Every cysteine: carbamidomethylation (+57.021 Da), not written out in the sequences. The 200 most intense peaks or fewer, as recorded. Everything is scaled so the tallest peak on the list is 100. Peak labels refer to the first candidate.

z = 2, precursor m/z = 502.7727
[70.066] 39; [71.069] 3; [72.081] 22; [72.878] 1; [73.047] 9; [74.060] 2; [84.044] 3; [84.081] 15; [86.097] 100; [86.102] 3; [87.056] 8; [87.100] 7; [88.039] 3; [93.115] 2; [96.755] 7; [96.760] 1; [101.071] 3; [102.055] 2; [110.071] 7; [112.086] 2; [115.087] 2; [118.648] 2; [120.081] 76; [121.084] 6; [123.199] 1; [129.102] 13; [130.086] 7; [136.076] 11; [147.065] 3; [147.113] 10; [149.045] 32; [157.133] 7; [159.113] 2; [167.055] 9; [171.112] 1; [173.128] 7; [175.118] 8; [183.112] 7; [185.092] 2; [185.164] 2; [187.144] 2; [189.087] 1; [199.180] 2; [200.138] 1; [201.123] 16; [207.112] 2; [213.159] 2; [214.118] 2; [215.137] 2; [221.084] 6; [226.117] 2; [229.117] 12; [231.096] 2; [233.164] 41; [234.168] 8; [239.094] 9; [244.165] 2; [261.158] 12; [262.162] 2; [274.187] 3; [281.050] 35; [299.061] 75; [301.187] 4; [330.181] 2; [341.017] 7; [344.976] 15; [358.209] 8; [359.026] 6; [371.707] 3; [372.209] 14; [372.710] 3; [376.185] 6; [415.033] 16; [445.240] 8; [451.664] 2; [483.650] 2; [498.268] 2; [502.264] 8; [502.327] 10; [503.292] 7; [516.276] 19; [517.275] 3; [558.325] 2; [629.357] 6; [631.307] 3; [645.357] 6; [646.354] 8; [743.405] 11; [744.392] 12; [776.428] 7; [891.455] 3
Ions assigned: 86.097 is imm(L/I); 120.081 is imm(F); 70.066 is imm(P); 516.276 is y6; 201.123 is a2; 84.081 is imm(K-NH3); 129.102 is y1-H2O; 229.117 is b2; 147.113 is y1; 358.209 is y4; 445.240 is y5; 87.100 is imm(L/I) 13C; 776.428 is y8; 130.086 is y1-NH3; 629.357 is y7; 121.084 is imm(F) 13C; 376.185 is b3; 301.187 is y3; 71.069 is imm(P) 13C; 88.039 is imm(D); 891.455 is y9; 517.275 is y6 13C; 498.268 is y6-H2O; 214.118 is y5-H2O++
Call: LDFIASGPGK, almost certain, 99%
Modified residues: none
Calculated monoisotopic mass: 1003.5338 Da
Precursor mass error: -3.0 ppm
Explained intensity: 42%
Backbone bonds with an ion: 8 of 9
Observed mass: 1003.531 Da
Order taken from the database: P8-G9

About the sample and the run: Organism(s): Trichoplax sp. H2. Experimental condition: material: whole animals. Digest: trypsin. Instrument = Q Exactive; fragmentation = HCD.